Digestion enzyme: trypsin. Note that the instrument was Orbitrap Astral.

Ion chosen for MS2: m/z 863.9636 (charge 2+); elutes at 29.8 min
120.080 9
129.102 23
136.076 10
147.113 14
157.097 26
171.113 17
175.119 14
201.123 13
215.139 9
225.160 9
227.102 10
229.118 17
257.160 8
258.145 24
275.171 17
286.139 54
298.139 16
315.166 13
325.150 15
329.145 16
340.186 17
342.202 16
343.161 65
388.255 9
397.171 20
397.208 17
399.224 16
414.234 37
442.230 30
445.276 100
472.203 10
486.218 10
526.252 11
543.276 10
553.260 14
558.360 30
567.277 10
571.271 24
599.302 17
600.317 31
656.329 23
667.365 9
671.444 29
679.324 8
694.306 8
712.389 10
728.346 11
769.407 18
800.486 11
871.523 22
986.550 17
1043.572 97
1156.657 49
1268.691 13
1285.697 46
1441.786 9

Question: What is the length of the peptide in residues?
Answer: It has 17 residues.

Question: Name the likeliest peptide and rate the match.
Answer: GDLGVEIGDAELIGIQK
Confidence in the match: confident, 99%

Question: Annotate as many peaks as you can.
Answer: {"129.10": "y1-H2O", "147.11": "y1", "157.10": "int. GV", "171.11": "int. LG", "201.12": "int. DL-CO", "229.12": "int. DL", "257.16": "y2-H2O", "258.15": "a3", "275.17": "y2", "286.14": "b3", "315.17": "a4", "325.15": "b4-H2O", "342.20": "int. VEI", "343.16": "b4", "388.26": "y3", "399.22": "int. LGVE", "414.23": "a5", "442.23": "b5", "445.28": "y4", "543.28": "a6", "553.26": "b6-H2O", "558.36": "y5", "571.27": "b6", "671.44": "y6", "712.39": "y14-H2O(2+)", "800.49": "y7", "871.52": "y8", "986.55": "y9", "1043.57": "y10", "1156.66": "y11", "1285.70": "y12", "1441.79": "y14"}

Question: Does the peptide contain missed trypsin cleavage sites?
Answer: No.

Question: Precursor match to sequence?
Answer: The m/z calculates to 863.9647, so the error is -1.3 ppm.